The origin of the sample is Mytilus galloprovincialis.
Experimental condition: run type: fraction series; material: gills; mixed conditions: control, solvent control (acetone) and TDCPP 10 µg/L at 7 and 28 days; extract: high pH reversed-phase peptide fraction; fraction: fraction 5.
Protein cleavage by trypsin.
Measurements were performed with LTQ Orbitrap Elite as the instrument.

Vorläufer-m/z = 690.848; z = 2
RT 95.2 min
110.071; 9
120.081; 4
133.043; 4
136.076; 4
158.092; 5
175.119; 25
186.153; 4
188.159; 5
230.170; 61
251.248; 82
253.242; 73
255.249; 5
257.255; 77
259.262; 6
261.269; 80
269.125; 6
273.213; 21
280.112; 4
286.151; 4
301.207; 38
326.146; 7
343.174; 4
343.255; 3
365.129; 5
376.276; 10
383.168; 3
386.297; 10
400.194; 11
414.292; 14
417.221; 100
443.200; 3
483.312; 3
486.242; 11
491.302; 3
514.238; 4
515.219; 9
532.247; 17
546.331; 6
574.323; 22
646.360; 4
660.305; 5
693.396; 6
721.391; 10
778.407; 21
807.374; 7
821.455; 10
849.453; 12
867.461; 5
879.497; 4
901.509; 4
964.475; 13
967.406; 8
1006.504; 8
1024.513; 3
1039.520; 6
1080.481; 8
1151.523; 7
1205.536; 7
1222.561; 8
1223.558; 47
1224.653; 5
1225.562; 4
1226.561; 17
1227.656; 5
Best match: (+229.16)-AIC(+57.02)FGAN(+0.98)GGQR (99%)
Modifications: a TMT 6/10/11-plex tag on the N-terminus, carbamidomethylation on C3 and deamidation on N7; Formula: C55[13C]4H94N17[15N]O18S; Theoretical neutral mass: 1379.6819 Da; Protein match: Receptor-interacting serine/threonine-protein kinase 5 (MGAL_10B022199, A0A8B6D3Z5); Observed mass: 1379.681 Da
Peak identities: {"417.221": "y4", "230.170": "intact tag", "301.207": "b1", "175.119": "y1", "574.323": "b3", "778.407": "b5", "273.213": "a1", "532.247": "y5", "414.292": "b2", "964.475": "b7", "849.453": "b6", "400.194": "y4-NH3", "721.391": "b4", "821.455": "a6", "386.297": "a2", "515.219": "y5-NH3", "967.406": "y9", "1080.481": "y10", "807.374": "y8", "546.331": "a3", "693.396": "a4", "158.092": "y1-NH3", "365.129": "int(C(+57.02)FG)", "660.305": "y7", "343.174": "y3-NH3", "120.081": "imm F", "286.151": "y2-NH3", "133.043": "imm C(cam)"}